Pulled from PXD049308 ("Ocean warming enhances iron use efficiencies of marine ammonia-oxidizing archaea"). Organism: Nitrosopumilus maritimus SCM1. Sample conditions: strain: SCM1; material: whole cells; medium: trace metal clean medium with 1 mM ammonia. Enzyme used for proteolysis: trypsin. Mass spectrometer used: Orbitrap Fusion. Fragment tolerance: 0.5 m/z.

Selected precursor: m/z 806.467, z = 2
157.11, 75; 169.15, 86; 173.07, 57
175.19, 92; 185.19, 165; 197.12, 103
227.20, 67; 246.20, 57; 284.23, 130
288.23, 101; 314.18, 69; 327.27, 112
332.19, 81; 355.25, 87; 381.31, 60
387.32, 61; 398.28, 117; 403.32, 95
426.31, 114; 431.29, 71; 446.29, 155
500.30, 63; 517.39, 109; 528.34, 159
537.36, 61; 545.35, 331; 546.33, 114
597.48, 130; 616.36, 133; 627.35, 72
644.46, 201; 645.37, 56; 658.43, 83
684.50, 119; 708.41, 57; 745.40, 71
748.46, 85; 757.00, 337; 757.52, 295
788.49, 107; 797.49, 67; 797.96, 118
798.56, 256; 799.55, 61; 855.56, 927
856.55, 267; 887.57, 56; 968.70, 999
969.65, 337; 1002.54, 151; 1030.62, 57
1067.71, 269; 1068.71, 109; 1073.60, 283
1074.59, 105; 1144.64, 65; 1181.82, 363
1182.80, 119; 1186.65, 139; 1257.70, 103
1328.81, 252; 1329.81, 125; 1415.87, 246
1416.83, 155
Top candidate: VPSFNVIGNSPLVLR, secure, 99%
Mods: none | Calculated mass: 1610.9144 Da | Share of listed intensity explained: 74% | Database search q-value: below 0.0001 | From protein: 5-formaminoimidazole-4-carboxamide-1-(beta)-D-ribofuranosyl 5'-monophosphate synthetase (purP, A9A1D3) | Position in protein: 230-244 | Precursor neutral mass: 1610.919 Da
Identified fragments:
175.19,y1
288.23,y2
387.32,y3
500.30,y4
597.48,y5
684.50,y6
798.56,y7
855.56,y8
968.70,y9
1067.71,y10
1181.82,y11
1328.81,y12
1415.87,y13
708.41,y13^2
757.00,y14^2
197.12,b2
284.23,b3
431.29,b4
545.35,b5
644.46,b6
757.52,b7
157.11,y1-18
528.34,b5-17
627.35,b6-17
169.15,a2
403.32,a4
517.39,a5
616.36,a6
546.33,b5+i
645.37,b6+i
799.55,y7+i
856.55,y8+i
969.65,y9+i
1068.71,y10+i
1182.80,y11+i
1329.81,y12+i
1416.83,y13+i